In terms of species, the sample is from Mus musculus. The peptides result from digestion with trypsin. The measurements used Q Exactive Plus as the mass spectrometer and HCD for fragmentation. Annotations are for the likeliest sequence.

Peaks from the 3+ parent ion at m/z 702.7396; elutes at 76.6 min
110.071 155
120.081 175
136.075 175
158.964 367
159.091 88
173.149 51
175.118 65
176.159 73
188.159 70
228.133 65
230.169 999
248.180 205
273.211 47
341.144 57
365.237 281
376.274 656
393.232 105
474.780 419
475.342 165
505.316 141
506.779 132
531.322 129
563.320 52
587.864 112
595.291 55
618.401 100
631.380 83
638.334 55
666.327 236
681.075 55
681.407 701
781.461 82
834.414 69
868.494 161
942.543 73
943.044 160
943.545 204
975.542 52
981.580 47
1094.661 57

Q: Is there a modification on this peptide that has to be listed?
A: Yes, this peptide has a TMT 6/10/11-plex tag on the N-terminus, oxidation on M2, a TMT 6/10/11-plex tag on K3 and a TMT 6/10/11-plex tag on K11.

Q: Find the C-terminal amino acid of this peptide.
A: Lysine (K).

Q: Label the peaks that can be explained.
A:
376.27: y1 +K[TMT6plex]
505.32: y2 +E
618.40: y3 +L
781.46: y4 +Y
868.49: y5 +S
981.58: y6 +I
1094.66: y7 +L
393.23: b1 +[TMT6plex]-Y
506.78: b4²⁺ +M[Oxidation]K[TMT6plex]D
563.32: b5²⁺ +L
365.24: a1
681.41: prec-CH4SO³⁺
136.08: imm(Y)
230.17: intact tag

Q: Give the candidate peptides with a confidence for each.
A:
1) [TMT6plex]-YM[Oxidation]K[TMT6plex]DLISYLEK[TMT6plex] (99%)

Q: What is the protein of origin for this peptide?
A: Rho GTPase-activating protein 45 (Arhgap45, Q3TBD2), residues 294 to 304.

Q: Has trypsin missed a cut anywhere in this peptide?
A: 1 (after K3).

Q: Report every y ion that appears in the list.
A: y1, y2, y3, y4, y5, y6 and y7.

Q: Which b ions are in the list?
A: b1, b4 and b5.